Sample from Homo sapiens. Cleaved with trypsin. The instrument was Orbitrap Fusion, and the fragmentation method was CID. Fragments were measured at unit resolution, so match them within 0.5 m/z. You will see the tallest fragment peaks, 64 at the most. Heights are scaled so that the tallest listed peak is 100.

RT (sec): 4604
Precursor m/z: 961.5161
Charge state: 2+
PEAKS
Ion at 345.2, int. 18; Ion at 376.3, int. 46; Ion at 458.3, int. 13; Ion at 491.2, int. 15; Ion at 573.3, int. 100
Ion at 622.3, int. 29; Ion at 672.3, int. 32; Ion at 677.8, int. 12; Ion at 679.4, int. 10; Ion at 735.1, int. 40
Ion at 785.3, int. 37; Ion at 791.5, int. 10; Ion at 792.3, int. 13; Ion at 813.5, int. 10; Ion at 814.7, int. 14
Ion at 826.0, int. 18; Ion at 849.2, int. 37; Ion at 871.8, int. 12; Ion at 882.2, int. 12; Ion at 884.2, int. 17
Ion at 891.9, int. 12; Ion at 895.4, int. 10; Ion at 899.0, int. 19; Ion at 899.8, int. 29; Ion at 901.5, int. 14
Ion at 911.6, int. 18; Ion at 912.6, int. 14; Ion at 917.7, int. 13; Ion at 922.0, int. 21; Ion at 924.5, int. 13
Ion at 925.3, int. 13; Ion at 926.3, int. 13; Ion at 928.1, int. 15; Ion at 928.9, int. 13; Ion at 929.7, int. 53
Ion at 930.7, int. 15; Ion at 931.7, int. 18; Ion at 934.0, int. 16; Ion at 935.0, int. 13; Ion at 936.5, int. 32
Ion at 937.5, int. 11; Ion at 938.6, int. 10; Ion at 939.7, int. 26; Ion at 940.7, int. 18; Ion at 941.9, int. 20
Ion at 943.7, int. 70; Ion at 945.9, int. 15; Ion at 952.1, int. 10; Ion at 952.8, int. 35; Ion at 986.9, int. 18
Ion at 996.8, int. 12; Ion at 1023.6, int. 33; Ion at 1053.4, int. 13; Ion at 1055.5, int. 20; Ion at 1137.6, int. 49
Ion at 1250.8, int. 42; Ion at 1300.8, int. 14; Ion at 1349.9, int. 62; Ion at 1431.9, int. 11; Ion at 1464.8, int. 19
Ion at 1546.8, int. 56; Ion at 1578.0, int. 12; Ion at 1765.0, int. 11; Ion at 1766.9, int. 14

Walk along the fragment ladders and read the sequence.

The precursor's neutral mass is 1921.018 Da, given m/z 961.5161 and charge 2+.

y series (read from the C-terminus; start 19.018, water plus a proton):
y1 376.3: +357.3 = K(+229.16)
y2 491.2: +114.9 = D
y3 622.3: +131.1 = M
y(n) 792.3: +170.0 = a gap that could be A + V, or G + L/I
y(n) 849.2: +56.9 = G
y(n) 936.5: +87.3 = S
y(n) 1023.6: +87.1 = S
y(n) 1137.6: +114.0 = N
y(n) 1250.8: +113.2 = L/I
y(n) 1349.9: +99.1 = V
y(n) 1464.8: +114.9 = D
y(n) 1578.0: +113.2 = L/I
The whole peptide (MH+) lies 344.0 above the last y ion, matching D with the terminal +229.16

b series read N-terminus first; origin at a proton (1.007):
b1 345.2: +344.2 = D with the terminal +229.16
b2 458.3: +113.1 = L/I
b3 573.3: +115.0 = D
b4 672.3: +99.0 = V
b5 785.3: +113.0 = L/I
b6 899.8: +114.5 = N
b(n) 1300.8: +401.0 = a gap (residues unknown)
b(n) 1431.9: +131.1 = M
b(n) 1546.8: +114.9 = D
From: last b ion; to: whole peptide (MH+ - H2O); difference: 357.2 = K(+229.16)

The steps fix [TMT6plex]-DLDVLNSSG[170.0]MDK[TMT6plex], where a mass stands for residues that they leave open. Leu and Ile weigh the same, so both are written L.

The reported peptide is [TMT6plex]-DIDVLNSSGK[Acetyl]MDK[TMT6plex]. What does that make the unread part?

- K[Acetyl]: calculated 170.106, observed 170.0
The whole peptide comes to 1921.023 Da, against 1921.018 measured.

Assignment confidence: high, 99%
Peak labels:
- b3, 573.3
- y10, 1349.9
- b12, 1546.8
- y8, 1137.6
- y1, 376.3
- y9, 1250.8
- b5, 785.3
- y5, 849.2
- precursor-H2O²⁺, 952.8
- y7, 1023.6
- b4, 672.3
- y6, 936.5
- y3, 622.3
- b6, 899.8
- b8-H2O, 1055.5
- y11, 1464.8
- b1, 345.2
- y2, 491.2
- b10, 1300.8
- b2, 458.3
- y4, 792.3
- y12, 1578.0
- y6 iso1, 937.5
- b11, 1431.9